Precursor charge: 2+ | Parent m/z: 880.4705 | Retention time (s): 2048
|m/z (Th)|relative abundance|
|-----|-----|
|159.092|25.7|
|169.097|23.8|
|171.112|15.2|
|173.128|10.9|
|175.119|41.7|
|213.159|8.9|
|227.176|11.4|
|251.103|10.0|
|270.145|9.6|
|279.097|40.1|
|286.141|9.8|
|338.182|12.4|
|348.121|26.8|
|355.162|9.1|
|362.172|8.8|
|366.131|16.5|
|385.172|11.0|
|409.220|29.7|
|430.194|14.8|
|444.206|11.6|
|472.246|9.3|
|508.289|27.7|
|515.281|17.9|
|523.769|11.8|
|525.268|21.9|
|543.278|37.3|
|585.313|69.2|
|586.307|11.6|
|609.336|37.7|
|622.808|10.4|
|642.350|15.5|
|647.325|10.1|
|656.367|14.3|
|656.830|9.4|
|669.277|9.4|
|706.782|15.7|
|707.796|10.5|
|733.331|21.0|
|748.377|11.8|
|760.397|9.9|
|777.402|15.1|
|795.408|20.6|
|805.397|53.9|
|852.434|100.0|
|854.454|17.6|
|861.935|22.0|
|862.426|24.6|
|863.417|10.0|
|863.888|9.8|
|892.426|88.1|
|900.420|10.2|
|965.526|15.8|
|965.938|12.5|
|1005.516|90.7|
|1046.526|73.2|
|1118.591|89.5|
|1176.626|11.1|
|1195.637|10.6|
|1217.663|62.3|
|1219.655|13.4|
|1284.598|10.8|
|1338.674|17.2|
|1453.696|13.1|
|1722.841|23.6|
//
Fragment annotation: 175.119 = y1 +R, 585.313 = y5, 748.377 = y6 +Y, 805.397 = y7 +G, 892.426 = y8 +S, 1005.516 = y9 +L, 1118.591 = y10 +I, 1217.663 = y11 +V, 609.336 = y11²⁺, 795.408 = y15²⁺, 171.112 = b2 +VA, 430.194 = b5 +SDG, 543.278 = b6 +L, 642.350 = b7 +V, 355.162 = b4-H2O, 525.268 = b6-H2O, 515.281 = a6, 213.159 = int(LV), 227.176 = int(IL), 286.141 = int(DGL)
Best match: VASDGLVILSGYPGQQR - 0.99
Formula: C77H126N22O25
Error: -0.0 ppm
Explained intensity: 47%
Bonds covered: 10 of 16

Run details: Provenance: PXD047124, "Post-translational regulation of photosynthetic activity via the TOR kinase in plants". Organism: Nicotiana benthamiana. Conditions of this sample: material: leaf; treatment: biotin labelling; time: 30 min; extract: streptavidin enrichment of biotinylated proteins. The proteins underwent trypsin digestion. The spectra come from Q Exactive, and fragmentation was by HCD.